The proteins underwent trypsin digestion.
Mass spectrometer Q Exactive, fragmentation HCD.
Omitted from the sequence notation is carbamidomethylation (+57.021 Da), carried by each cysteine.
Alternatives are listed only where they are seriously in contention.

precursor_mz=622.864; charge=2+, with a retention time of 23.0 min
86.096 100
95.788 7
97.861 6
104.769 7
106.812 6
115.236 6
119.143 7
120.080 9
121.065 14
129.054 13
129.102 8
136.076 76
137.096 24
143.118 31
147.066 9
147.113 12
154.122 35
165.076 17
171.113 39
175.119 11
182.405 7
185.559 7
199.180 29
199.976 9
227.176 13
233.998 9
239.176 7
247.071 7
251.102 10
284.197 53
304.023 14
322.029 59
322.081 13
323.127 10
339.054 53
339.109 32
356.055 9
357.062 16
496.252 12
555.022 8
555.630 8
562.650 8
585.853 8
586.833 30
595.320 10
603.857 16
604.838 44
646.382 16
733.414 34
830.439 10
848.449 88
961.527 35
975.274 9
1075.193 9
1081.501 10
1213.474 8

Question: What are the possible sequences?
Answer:
1) GILIDSGTVITR - high

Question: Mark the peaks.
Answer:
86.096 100 immonium L/I
95.788 7 ?
97.861 6 ?
104.769 7 ?
106.812 6 ?
115.236 6 ?
119.143 7 ?
120.080 9 ?
121.065 14 ?
129.054 13 ?
129.102 8 ?
136.076 76 ?
137.096 24 ?
143.118 31 a2
147.066 9 ?
147.113 12 ?
154.122 35 ?
165.076 17 ?
171.113 39 b2
175.119 11 y1
182.405 7 ?
185.559 7 ?
199.180 29 ?
199.976 9 ?
227.176 13 ?
233.998 9 ?
239.176 7 ?
247.071 7 ?
251.102 10 ?
284.197 53 b3
304.023 14 ?
322.029 59 ?
322.081 13 ?
323.127 10 ?
339.054 53 ?
339.109 32 ?
356.055 9 ?
357.062 16 ?
496.252 12 ?
555.022 8 ?
555.630 8 ?
562.650 8 ?
585.853 8 ?
586.833 30 ?
595.320 10 ?
603.857 16 ?
604.838 44 ?
646.382 16 y6
733.414 34 y7
830.439 10 y8-H2O
848.449 88 y8
961.527 35 y9
975.274 9 ?
1075.193 9 ?
1081.501 10 ?
1213.474 8 ?

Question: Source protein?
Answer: Putative aspartyl protease (Q8L9B3, Arabidopsis thaliana), residues 355 to 366; number of other genes with the same peptide: 5.

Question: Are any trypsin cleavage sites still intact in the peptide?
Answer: No, none.

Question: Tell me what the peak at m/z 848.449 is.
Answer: m/z 848.449 is y8: the last 8 residues (DSGTVITR), charge 1+.